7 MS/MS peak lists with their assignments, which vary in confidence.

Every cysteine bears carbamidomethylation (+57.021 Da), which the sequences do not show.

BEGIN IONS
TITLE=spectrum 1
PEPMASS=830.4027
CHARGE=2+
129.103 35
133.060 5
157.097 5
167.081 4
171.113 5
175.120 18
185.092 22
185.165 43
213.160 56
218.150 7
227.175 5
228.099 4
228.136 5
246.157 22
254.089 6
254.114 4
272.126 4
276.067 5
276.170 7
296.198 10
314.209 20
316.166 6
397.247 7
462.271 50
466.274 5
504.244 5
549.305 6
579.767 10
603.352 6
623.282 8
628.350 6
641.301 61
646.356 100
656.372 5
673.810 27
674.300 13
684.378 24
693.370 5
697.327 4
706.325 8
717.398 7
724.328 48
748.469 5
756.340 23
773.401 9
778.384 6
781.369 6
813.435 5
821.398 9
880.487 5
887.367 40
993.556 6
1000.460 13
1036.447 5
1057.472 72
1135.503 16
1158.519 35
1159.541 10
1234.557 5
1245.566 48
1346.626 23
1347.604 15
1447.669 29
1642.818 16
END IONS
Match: VLTTSTGIMDHEEAR
Probability correct: 0.99
Other contenders: none in contention
Matched intensity: 57%; Taxon: Nematostella vectensis; Precursor neutral mass: 1658.791 Da; Specificity: one end was not made by the enzyme
Annotation: int(GI) at 171.113; y1 at 175.120; a2 at 185.165; b2 at 213.160; y2 at 246.157; b3-18 at 296.198; b3 at 314.209; b4-18 at 397.247; y4 at 504.244; y10^2+ at 579.767; y11^2+ at 623.282; y5 at 641.301; y12^2+ at 673.810; y13^2+ at 724.328; y6 at 756.340; precursor-18^2+ at 821.398; y7 at 887.367; y8 at 1000.460; y9 at 1057.472; y10 at 1158.519; y11 at 1245.566; y12 at 1346.626; y13 at 1447.669

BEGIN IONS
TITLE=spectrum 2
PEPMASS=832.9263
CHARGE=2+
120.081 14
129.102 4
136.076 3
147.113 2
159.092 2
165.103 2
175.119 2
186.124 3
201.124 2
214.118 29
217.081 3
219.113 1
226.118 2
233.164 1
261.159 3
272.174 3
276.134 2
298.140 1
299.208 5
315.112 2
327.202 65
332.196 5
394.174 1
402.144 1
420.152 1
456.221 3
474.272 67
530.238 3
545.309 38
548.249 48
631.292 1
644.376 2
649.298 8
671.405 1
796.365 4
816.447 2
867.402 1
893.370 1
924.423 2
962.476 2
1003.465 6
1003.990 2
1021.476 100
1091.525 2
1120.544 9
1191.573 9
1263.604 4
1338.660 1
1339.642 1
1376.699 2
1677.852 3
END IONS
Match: [Carbamyl]-GILFAVPGAFTPGCSK
Probability correct: 0.90
Other contenders: none in contention
Matched intensity: 91%; Taxon: Nematostella vectensis; Precursor neutral mass: 1663.838 Da
Annotation: F immonium at 120.081; y1-18 at 129.102; y1 at 147.113; a2 at 186.124; b2 at 214.118; int(FA) at 219.113; int(PGA) at 226.118; int(LF-28) at 233.164; int(LF) at 261.159; int(GAF) at 276.134; a3 at 299.208; int(PGC) at 315.112; b3 at 327.202; int(LFA) at 332.196; y3 at 394.174; int(PGCS) at 402.144; b4 at 474.272; y5-18 at 530.238; b5 at 545.309; y5 at 548.249; y6-18 at 631.292; b6 at 644.376; y6 at 649.298; y7 at 796.365; y8 at 867.402; y9 at 924.423; y10-18 at 1003.465; y10 at 1021.476; y11 at 1120.544; y12 at 1191.573; y13 at 1338.660

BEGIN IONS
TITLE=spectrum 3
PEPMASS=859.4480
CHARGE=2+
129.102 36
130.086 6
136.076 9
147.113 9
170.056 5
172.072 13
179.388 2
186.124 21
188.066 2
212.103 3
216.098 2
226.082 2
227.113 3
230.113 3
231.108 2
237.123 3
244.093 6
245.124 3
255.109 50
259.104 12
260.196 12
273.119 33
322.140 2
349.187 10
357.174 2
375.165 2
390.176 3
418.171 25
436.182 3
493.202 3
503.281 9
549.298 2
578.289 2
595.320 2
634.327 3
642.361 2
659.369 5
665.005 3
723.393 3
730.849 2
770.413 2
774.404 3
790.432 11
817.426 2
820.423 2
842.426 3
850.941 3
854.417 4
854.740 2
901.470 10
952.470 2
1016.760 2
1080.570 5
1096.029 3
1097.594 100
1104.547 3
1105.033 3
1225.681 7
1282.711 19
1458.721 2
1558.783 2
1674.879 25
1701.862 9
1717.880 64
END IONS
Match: [Carbamyl]-GATYGKPVNQGVNELK
Probability correct: 0.90
Other contenders: none in contention
Matched intensity: 79%; Precursor neutral mass: 1716.881 Da
Annotation: y1-18 at 129.102; y1-17 at 130.086; Y immonium at 136.076; y1 at 147.113; b2 at 172.072; int(GK) at 186.124; int(NE-28) at 216.098; int(NE-18) at 226.082; int(NE) at 244.093; a3 at 245.124; b3-18 at 255.109; y2 at 260.196; b3 at 273.119; int(TYG) at 322.140; int(YGK) at 349.187; int(NEL) at 357.174; b4-18 at 418.171; b4 at 436.182; b5 at 493.202; y4 at 503.281; y10^2+ at 549.298; int(PVNQGV) at 595.320; y6 at 659.369; y13^2+ at 723.393; y7-17 at 770.413; b8 at 817.426; precursor-17^2+ at 850.941; y8 at 901.470; y10-17 at 1080.570; y10 at 1097.594; y11 at 1225.681; y12 at 1282.711; precursor at 1717.880

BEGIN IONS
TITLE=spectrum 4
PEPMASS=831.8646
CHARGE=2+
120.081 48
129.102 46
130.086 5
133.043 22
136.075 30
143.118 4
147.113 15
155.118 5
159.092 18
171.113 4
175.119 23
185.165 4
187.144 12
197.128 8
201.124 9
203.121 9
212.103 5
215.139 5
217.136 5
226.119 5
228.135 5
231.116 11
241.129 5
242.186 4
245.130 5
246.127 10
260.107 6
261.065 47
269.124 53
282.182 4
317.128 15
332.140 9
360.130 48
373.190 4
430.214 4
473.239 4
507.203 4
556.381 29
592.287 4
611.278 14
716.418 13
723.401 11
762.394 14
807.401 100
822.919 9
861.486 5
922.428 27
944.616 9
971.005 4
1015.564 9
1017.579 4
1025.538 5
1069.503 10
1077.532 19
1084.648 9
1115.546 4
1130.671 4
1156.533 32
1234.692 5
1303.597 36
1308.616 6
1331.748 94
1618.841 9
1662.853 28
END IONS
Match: [Carbamyl]-GCVFSFDPVGSYER
Probability correct: 0.90
Other contenders: none in contention
Matched intensity: 45%; Taxon: Nematostella vectensis; Precursor neutral mass: 1661.715 Da
Annotation: F immonium at 120.081; C(cam) immonium at 133.043; Y immonium at 136.075; y1 at 175.119; int(PV) at 197.128; int(CV) at 260.107; b2 at 261.065; a3 at 332.140; b3 at 360.130; b4 at 507.203; y5 at 611.278; y7 at 807.401; y8 at 922.428; y9 at 1069.503; y10 at 1156.533; y11 at 1303.597

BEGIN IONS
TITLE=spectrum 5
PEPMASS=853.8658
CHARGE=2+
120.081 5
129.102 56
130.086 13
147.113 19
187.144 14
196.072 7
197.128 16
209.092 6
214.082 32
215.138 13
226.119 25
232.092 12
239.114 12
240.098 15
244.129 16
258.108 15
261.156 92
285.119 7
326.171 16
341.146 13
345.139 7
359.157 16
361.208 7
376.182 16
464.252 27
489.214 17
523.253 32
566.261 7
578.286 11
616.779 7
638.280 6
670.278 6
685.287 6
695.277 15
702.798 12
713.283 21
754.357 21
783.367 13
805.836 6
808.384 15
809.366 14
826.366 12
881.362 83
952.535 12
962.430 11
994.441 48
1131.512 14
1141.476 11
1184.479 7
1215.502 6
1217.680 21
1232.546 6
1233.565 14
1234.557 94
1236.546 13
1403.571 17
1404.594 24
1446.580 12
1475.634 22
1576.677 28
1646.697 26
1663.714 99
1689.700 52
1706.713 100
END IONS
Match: [Carbamyl]-STAGDTHLGGEDFDNK
Probability correct: 0.75
Other contenders: none in contention
Precursor neutral mass: 1705.717 Da
Annotation: F immonium at 120.081; y1-18 at 129.102; y1-17 at 130.086; y1 at 147.113; b2-18 at 214.082; b2 at 232.092; int(TH) at 239.114; y2-17 at 244.129; y2 at 261.156; b3-18 at 285.119; int(TAGD) at 345.139; y3-17 at 359.157; y3 at 376.182; y9-17^2+ at 489.214; y4 at 523.253; y10^2+ at 566.261; y11^2+ at 616.779; y5 at 638.280; a7 at 685.287; b7-18 at 695.277; y13^2+ at 702.798; b7 at 713.283; b8 at 826.366; y8 at 881.362; y9 at 994.441; y10 at 1131.512; b12 at 1184.479; y11 at 1232.546; y13 at 1404.594; b14 at 1446.580; y14 at 1475.634; y15 at 1576.677; precursor at 1706.713

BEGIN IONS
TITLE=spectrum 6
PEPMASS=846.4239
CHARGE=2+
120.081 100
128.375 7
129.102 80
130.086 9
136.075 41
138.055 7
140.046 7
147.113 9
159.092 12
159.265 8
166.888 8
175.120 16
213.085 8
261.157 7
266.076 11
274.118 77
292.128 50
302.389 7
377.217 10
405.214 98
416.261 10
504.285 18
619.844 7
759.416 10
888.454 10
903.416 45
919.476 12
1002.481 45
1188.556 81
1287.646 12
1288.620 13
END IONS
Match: [Carbamyl]-TFLVWVNEEDQLR
Probability correct: 0.90
Other contenders: none in contention
Matched intensity: 70%; Precursor neutral mass: 1690.833 Da
Annotation: F immonium at 120.081; W immonium at 159.092; y1 at 175.120; int(FL) at 261.157; b2-18 at 274.118; b2 at 292.128; a3 at 377.217; b3 at 405.214; y3 at 416.261; b4 at 504.285; y7 at 903.416; y8 at 1002.481; y9 at 1188.556; y10 at 1287.646

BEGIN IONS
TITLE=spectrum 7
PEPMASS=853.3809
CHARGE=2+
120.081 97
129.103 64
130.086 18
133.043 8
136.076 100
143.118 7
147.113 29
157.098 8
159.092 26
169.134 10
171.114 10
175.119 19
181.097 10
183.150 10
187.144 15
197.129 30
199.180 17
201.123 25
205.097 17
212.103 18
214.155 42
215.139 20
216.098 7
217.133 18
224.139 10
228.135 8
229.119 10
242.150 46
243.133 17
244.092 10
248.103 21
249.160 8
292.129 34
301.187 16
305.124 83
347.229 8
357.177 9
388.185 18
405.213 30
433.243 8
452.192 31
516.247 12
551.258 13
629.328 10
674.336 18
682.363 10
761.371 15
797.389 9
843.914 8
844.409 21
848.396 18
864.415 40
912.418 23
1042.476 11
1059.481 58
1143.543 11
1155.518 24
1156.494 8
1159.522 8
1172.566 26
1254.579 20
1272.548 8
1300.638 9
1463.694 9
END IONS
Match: [Carbamyl]-GFGFVCFSSPEEATK
Probability correct: 0.85
Other contenders: none in contention
Matched intensity: 33%; Taxon: Nematostella vectensis; Precursor neutral mass: 1704.747 Da
Annotation: F immonium at 120.081; y1-18 at 129.103; y1-17 at 130.086; C(cam) immonium at 133.043; y1 at 147.113; b2 at 248.103; y3-18 at 301.187; b3 at 305.124; b4 at 452.192; b5 at 551.258; y6 at 674.336; y7 at 761.371; y8 at 848.396; y11 at 1254.579

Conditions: The sample analysed here came from Nematostella vectensis. Protein cleavage by trypsin. The measurements were made on Q Exactive. The peak lists were processed by MaxQuant, which moves fragments of known charge to their 1+ m/z.